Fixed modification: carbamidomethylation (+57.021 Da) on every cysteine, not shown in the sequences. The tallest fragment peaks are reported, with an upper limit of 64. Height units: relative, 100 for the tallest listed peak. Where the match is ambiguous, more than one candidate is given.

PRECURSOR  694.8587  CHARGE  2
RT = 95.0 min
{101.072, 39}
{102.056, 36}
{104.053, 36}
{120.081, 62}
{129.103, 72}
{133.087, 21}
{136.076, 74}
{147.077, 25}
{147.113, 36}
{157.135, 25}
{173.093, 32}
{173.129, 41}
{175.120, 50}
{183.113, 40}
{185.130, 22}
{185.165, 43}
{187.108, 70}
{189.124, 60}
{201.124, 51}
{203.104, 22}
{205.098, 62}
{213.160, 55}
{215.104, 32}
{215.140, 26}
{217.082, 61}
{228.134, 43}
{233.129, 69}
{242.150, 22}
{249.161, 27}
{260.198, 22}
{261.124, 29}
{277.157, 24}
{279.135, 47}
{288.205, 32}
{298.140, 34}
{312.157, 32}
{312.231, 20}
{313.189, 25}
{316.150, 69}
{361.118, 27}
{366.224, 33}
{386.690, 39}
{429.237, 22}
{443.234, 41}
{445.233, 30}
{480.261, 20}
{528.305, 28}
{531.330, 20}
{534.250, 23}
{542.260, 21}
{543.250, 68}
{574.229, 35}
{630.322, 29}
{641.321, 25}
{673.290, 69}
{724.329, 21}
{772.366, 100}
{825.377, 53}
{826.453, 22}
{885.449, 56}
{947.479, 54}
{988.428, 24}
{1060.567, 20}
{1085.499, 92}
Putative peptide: MGGDAAAVVLVTDVA (prob. 0.90)
PTMs: none
Molecular formula: C59H101N15O21S
Monoisotopic mass: 1387.7017 Da
Mass error: +0.8 ppm
Intensity explained: 15%
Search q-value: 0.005
Protein: Anamorsin homolog (Mp_5g14280, A0AAF6BI97)
Species: Marchantia polymorpha
Ions assigned: 189.124 is y2, 361.118 is b4, 574.229 is b7, 673.290 is b8, 772.366 is b9, 885.449 is b10, 104.053 is imm(M)

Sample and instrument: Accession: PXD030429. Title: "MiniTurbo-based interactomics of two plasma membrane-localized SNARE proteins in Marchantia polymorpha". Species of origin: Marchantia polymorpha. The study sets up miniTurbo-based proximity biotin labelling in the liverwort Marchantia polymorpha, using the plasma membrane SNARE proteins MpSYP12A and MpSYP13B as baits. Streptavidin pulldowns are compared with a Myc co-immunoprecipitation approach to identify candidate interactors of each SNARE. The sample was digested using trypsin. Acquisition details: instrument Q Exactive, fragmentation HCD.